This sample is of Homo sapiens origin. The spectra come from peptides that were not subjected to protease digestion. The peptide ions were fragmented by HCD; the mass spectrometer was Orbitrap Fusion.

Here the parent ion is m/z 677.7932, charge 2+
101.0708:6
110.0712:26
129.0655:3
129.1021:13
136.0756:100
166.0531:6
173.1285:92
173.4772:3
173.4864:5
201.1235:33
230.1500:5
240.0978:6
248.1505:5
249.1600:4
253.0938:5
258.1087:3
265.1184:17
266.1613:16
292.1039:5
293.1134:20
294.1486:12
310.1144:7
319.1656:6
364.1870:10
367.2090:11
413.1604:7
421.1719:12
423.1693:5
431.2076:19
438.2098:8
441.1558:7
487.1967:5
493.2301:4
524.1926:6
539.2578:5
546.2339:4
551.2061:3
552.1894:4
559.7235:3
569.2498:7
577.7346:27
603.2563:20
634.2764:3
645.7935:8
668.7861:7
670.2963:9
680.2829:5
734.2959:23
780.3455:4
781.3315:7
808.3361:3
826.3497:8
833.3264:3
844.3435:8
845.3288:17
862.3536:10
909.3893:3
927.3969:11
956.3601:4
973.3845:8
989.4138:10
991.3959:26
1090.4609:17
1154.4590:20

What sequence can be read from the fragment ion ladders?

The precursor has m/z 677.7932 and charge 2+, which gives a neutral mass of 1353.572 Da.

y series, C-terminal residue first, counted from water plus a proton (19.018):
y1 166.0531: +147.0353 = M(+15.99)
y2 294.1486: +128.0955 = K
y3 431.2076: +137.0590 = H
y4 546.2339: +115.0263 = D
y5 603.2563: +57.0224 = G
y6 734.2959: +131.0396 = M
y7 862.3536: +128.0577 = Q
y8 991.3959: +129.0423 = E
y9 1154.4590: +163.0631 = Y
Gap between the last y ion and the whole peptide (MH+): 200.12 = a gap that may be L/I + S, or T + V (this step gives no order)

b ladder from the N-terminus, baseline proton = 1.007:
b2 201.1235: +200.1162 = a gap that may be L/I + S, or T + V (this step gives no order)
b3 364.1870: +163.0635 = Y
b4 493.2301: +129.0431 = E

That gives [200.1162]YEQMGDHKM[+15.9949]; these steps do not settle the rest.

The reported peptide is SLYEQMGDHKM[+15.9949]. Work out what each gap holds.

- SL: calculated 200.116, observed 200.1162
Whole peptide: calculated 1353.569 Da, measured 1353.572.

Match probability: 0.99
Explained peaks:
* 166.0531 = y1
* 294.1486 = y2
* 431.2076 = y3
* 546.2339 = y4
* 603.2563 = y5
* 734.2959 = y6
* 862.3536 = y7
* 991.3959 = y8
* 1154.4590 = y9
* 577.7346 = y9^2+
* 634.2764 = y10^2+
* 201.1235 = b2
* 364.1870 = b3
* 493.2301 = b4
* 230.1500 = y2-CH4SO
* 367.2090 = y3-CH4SO
* 539.2578 = y5-CH4SO
* 670.2963 = y6-CH4SO
* 844.3435 = y7-H2O
* 845.3288 = y7-NH3
* 423.1693 = y7-NH3^2+
* 927.3969 = y8-CH4SO
* 973.3845 = y8-H2O
* 487.1967 = y8-H2O^2+
* 1090.4609 = y9-CH4SO
* 173.1285 = a2
* 645.7935 = parent-CH4SO^2+
* 668.7861 = parent-H2O^2+
* 240.0978 = internal-EQ-H2O
* 253.0938 = internal-DH
* 258.1087 = internal-EQ
* 265.1184 = internal-YE-CO
* 266.1613 = internal-HK
* 293.1134 = internal-YE
* 310.1144 = internal-GDH
* 421.1719 = internal-YEQ
* 438.2098 = internal-GDHK
* 441.1558 = internal-MGDH
* 101.0708 = imm. Q
* 110.0712 = imm. H
* 136.0756 = imm. Y